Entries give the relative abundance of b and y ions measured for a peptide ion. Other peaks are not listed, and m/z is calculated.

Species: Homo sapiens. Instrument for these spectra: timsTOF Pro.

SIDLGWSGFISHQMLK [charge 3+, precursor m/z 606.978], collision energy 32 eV
316.150 43 b3+
502.273 43 y8++
519.296 19 y4+
530.784 100 y9++
574.300 73 y10++
656.355 57 y5+
672.335 63 b6+
695.850 46 y12++
743.387 89 y6+
752.392 43 y13++
809.906 75 y14++
856.471 17 y7+
1003.539 34 y8+
1060.561 49 y9+
1147.593 74 y10+
1333.672 51 y11+
1390.694 23 y12+
1503.778 52 y13+

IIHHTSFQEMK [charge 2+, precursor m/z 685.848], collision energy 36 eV
364.234 91 b3+
407.196 53 y3+
501.293 100 b4+
535.254 96 y4+
689.373 90 b6+
870.403 65 y7+
964.500 41 b8+
1007.461 49 y8+
1144.520 26 y9+

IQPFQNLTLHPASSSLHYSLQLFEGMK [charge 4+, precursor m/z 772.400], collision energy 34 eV
464.217 49 y4+
608.308 66 y10++
611.286 61 y5+
676.837 100 y11++
724.370 54 y6+
820.411 72 y14++
852.428 19 y7+
947.972 72 y17++
1016.501 19 y18++
1052.544 38 y9+
1123.567 12 y20++
1180.109 74 y21++
1238.653 53 b22++
1301.160 95 y23++

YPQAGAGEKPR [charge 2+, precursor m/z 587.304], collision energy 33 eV
261.123 20 b2+
272.172 18 y2+
389.182 25 b3+
400.267 17 y3+
460.219 17 b4+
517.241 16 b5+
529.309 14 y4+
586.331 44 y5+
588.278 10 b6+
645.299 24 b7+
657.368 36 y6+
714.389 67 y7+
785.426 100 y8+
913.485 60 y9+
1010.538 21 y10+

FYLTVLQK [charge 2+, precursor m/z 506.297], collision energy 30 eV
275.171 53 y2+
311.139 62 b2+
388.255 58 y3+
487.324 40 y4+
588.372 100 y5+
701.456 80 y6+
737.423 37 b6+
864.519 43 y7+

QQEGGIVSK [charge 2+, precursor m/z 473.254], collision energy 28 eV
234.145 100 y2+
503.319 76 y5+
560.340 71 y6+
689.383 40 y7+
817.441 86 y8+

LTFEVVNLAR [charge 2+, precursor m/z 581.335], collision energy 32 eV
246.156 71 y2+
359.240 52 y3+
473.283 50 y4+
491.250 40 b4+
572.352 70 y5+
671.420 78 y6+
689.387 32 b6+
800.462 45 y7+
947.531 38 y8+
1048.579 100 y9+